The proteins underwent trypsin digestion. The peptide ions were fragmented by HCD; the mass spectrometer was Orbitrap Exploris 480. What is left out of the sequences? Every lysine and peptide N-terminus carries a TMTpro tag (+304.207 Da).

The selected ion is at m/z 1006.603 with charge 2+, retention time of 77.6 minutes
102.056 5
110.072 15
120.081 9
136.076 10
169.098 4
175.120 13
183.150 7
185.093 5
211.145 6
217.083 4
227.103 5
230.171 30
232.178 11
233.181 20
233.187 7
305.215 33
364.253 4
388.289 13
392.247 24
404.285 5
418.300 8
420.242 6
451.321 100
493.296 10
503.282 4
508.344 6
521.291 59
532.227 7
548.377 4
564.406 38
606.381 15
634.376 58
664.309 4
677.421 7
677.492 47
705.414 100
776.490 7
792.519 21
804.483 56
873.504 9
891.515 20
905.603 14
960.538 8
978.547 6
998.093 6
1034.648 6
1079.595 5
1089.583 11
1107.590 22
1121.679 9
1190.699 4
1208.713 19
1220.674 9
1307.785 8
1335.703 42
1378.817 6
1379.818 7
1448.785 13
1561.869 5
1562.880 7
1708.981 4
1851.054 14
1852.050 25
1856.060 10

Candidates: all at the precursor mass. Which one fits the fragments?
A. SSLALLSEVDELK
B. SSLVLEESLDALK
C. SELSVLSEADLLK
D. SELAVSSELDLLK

D: SELAVSSELDLLK.

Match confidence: confident
Assignments: {"451.321": "y1 +K", "564.406": "y2 +L", "677.492": "y3 +L", "792.519": "y4 +D", "905.603": "y5 +L", "1034.648": "y6 +E", "1121.679": "y7 +S", "1208.713": "y8 +S", "1307.785": "y9 +V", "1378.817": "y10 +A", "392.247": "b1 +S", "521.291": "b2 +E", "634.376": "b3 +L", "705.414": "b4 +A", "804.483": "b5 +V", "891.515": "b6 +S", "978.547": "b7 +S", "1107.590": "b8 +E", "1220.674": "b9 +L", "1335.703": "b10 +D", "1448.785": "b11 +L", "1561.869": "b12 +L", "1190.699": "y8-H2O", "503.282": "b2-H2O", "873.504": "b6-H2O", "960.538": "b7-H2O", "1089.583": "b8-H2O", "364.253": "a1", "493.296": "a2", "606.381": "a3", "677.421": "a4", "776.490": "a5", "1079.595": "a8", "217.083": "int(SE)", "102.056": "E immonium", "305.215": "tag ion", "1379.818": "y10 13C", "1562.880": "b12 13C"}